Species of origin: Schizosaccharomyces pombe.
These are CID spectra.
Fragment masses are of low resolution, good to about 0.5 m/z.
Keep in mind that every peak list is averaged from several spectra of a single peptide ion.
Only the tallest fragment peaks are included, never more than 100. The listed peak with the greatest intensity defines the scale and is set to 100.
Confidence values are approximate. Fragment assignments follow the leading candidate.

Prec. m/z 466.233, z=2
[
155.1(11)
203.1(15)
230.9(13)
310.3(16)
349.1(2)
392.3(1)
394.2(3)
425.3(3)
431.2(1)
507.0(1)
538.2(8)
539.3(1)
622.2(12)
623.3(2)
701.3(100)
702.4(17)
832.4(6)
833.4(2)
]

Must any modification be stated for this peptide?
None to report.

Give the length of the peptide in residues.
It contains 7 residues.

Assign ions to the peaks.
310.3 (y2) | 425.3 (y3) | 538.2 (y4) | 701.3 (y5) | 832.4 (y6) | 230.9 (b2) | 394.2 (b3) | 622.2 (b5) | 203.1 (a2) | 539.3 (y4 M+1) | 623.3 (b5 M+1) | 702.4 (y5 M+1) | 833.4 (y6 M+1)

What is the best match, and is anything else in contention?
1) VMYIDYK: confident